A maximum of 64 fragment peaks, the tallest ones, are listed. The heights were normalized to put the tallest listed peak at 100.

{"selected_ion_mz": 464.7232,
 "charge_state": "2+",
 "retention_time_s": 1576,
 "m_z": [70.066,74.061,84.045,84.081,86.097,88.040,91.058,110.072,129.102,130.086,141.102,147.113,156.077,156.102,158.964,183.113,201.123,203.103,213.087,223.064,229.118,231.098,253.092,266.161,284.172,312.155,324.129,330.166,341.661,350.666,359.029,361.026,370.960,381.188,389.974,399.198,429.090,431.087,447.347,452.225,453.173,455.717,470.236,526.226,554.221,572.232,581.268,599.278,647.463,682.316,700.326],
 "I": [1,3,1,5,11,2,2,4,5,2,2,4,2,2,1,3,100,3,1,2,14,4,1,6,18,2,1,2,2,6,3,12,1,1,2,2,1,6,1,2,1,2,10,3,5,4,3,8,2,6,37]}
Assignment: DITEADHK
ID confidence: secure
Runners-up: none close
Mods: none
Calculated monoisotopic mass: 927.4298 Da
Precursor error: +2.2 ppm
Intensity explained: 83%
Cleavages seen: 6 of 7
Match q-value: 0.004
Neutral mass: 927.432 Da
Specificity: one end was not made by the enzyme
Stretches of unproven order: D1-I2
Annotated peaks:
74.06 imm T
84.05 imm E-H2O
84.08 imm K-NH3
86.10 imm L/I
88.04 a1
110.07 imm H
129.10 y1-H2O
130.09 y1-NH3
147.11 y1
201.12 a2
203.10 internal TE-CO
213.09 internal TE-H2O
229.12 b2
231.10 internal TE
253.09 internal DH
266.16 y2-H2O
284.17 y2
312.16 b3-H2O
324.13 internal ADH
330.17 b3
341.66 y6-H2O++
350.67 y6++
381.19 y3-H2O
399.20 y3
452.23 y4-H2O
453.17 internal EADH
455.72 parent-H2O++
470.24 y4
581.27 y5-H2O
599.28 y5
682.32 y6-H2O
700.33 y6

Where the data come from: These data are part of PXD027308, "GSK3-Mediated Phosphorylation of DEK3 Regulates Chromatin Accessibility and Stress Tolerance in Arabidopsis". The sample was obtained from Arabidopsis thaliana. Experimental condition: material: seedling nuclei; time: 10 days old; genotype: DEK3 T313D-GFP (phospho-mimic); treatment: GFP immunoprecipitation; extract: anti-GFP pull-down of cross-linked nuclear extract. Digestion: trypsin. Fragmentation by HCD; spectra measured on Q Exactive.